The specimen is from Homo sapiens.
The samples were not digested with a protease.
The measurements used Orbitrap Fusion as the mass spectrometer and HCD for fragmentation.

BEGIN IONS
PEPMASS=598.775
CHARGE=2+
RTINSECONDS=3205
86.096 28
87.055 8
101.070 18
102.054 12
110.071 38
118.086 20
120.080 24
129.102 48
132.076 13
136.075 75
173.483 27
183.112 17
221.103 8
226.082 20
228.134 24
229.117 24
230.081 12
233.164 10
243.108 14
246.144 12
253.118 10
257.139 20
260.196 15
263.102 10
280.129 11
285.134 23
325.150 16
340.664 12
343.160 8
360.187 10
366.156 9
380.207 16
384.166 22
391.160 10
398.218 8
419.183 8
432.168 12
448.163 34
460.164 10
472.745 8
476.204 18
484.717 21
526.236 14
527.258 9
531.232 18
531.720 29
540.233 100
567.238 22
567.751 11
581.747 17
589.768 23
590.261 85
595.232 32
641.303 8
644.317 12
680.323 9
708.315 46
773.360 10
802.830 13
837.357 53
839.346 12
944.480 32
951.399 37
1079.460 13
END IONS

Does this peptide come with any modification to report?
Yes. Modification entry: oxidation on M2.

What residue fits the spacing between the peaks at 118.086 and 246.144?
A residue mass of 128.059, that of glutamine (Q), matches the observed gap of 128.058.

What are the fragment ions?
* 540.233 = b8++
* 590.261 = p-NH3++
* 136.075 = immonium Y
* 837.357 = b6
* 708.315 = b5
* 110.071 = immonium H
* 951.399 = b7
* 448.163 = b3
* 595.232 = b4
* 531.720 = b8-NH3++
* 86.096 = immonium L/I
* 120.080 = immonium F
* 228.134 = y2-H2O
* 229.117 = y2-NH3
* 589.768 = p-H2O++
* 285.134 = internal HF
* 567.238 = a4
* 384.166 = b3-CH4SO
* 257.139 = internal HF-CO
* 118.086 = y1
* 531.232 = b8-H2O++
* 101.070 = immonium Q
* 476.204 = b7++
* 243.108 = internal NQ
* 1079.460 = b8
* 102.054 = immonium E
* 246.144 = y2
* 432.168 = internal M(ox)HF
* 644.317 = b5-CH4SO
* 360.187 = y3
* 773.360 = b6-CH4SO
* 680.323 = a5
* 527.258 = internal HFLE
* 419.183 = b6++
* 398.218 = internal HFL
* 87.055 = immonium N
* 343.160 = y3-NH3

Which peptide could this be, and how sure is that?
YM(ox)HFLENQV, probability 0.99

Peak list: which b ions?
b3, b4, b5, b6, b7 and b8.